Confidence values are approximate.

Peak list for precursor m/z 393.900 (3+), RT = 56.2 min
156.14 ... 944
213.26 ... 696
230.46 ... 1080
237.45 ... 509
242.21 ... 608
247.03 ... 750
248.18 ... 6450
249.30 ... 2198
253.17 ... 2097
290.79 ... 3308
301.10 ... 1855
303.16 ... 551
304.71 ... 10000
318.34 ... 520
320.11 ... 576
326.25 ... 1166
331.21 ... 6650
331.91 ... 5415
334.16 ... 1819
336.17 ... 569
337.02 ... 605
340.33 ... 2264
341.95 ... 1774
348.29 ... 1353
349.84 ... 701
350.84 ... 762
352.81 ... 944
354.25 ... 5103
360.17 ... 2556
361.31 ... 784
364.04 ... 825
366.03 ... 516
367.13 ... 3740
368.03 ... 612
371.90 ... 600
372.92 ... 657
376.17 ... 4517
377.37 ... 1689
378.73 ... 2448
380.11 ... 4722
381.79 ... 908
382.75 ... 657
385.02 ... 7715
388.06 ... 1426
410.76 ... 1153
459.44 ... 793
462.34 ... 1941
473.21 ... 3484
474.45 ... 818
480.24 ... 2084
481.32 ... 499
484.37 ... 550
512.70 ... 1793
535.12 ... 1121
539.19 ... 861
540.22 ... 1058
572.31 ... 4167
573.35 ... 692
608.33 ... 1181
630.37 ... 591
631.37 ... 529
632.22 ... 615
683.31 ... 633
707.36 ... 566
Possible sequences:
1) [+229.1629]-HLQVIFGH | 99%
Share of listed intensity explained: 37%; Bond coverage: 7 of 7; Observed mass: 1178.678 Da; Termini: one end was not made by the enzyme; Stretches of unproven order: none
Annotation: 156.14 (y1) | 304.71 (b3++) | 350.84 (y6++) | 354.25 (b4++) | 360.17 (y3) | 361.31 (y3 M+1) | 367.13 (b1) | 368.03 (b1 M+1) | 388.06 (prec-H2O+++) | 410.76 (b5++) | 462.34 (b2-H2O) | 473.21 (y4) | 480.24 (b2) | 481.32 (b2 M+1) | 484.37 (b6++) | 512.70 (b7++) | 572.31 (y5) | 573.35 (y5 M+1) | 608.33 (b3) | 683.31 (y6-NH3) | 707.36 (b4)

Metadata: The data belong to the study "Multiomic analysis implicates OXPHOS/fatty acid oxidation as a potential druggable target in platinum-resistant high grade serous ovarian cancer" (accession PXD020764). Source species: Homo sapiens. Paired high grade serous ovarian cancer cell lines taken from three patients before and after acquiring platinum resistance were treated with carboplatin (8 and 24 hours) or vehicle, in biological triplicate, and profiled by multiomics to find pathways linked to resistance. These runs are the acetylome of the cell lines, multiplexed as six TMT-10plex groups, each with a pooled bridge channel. The protease here was trypsin. The measurements used Orbitrap Fusion as the mass spectrometer and CID for fragmentation. Low-resolution MS/MS; allow 0.5 m/z on fragment masses.